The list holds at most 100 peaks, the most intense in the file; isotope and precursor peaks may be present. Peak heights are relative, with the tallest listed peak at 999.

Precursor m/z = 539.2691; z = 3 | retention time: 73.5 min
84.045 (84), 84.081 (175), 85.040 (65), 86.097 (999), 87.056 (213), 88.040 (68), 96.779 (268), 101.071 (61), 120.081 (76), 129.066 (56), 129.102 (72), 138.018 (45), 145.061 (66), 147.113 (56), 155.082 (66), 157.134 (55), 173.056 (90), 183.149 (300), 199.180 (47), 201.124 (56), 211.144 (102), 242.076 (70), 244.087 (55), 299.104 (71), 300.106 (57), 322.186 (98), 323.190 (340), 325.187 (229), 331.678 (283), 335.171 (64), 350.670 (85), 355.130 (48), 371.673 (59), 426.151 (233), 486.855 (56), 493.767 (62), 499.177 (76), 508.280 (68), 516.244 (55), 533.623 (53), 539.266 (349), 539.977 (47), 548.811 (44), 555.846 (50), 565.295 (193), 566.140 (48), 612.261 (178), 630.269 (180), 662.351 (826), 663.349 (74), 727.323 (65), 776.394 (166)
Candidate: DGSGAELPINPGPTYK, confident, 99%
Precursor error: -2.2 ppm
Bonds covered: 8 of 15
Source protein: tRNA nuclease WapA (wapA, Q07833)
Assignments: 84.045 is imm. E-H2O; 84.081 is imm. K-NH3; 86.097 is imm. L/I; 87.056 is imm. N; 88.040 is a1; 101.071 is internal GA-CO; 129.066 is internal GA; 129.102 is y1-H2O; 145.061 is a2; 147.113 is y1; 155.082 is internal PG; 173.056 is b2; 183.149 is internal LP-CO; 211.144 is internal LP; 242.076 is b3-H2O; 299.104 is b4-H2O; 325.187 is internal PIN; 331.678 is y6++; 493.767 is y9++; 499.177 is b6-H2O; 508.280 is y4; 516.244 is internal PGPTY; 539.266 is p+++; 565.295 is y5; 612.261 is b7-H2O; 630.269 is b7; 662.351 is y6; 663.349 is y6 iso1; 727.323 is b8; 776.394 is y7

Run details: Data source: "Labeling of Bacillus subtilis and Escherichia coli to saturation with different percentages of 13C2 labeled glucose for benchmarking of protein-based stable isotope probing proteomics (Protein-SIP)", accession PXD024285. The study's record names Escherichia coli and Bacillus subtilis subsp. subtilis 6051-HGW. The proteins were cleaved with trypsin. Which instrument and fragmentation? Q Exactive Plus and HCD.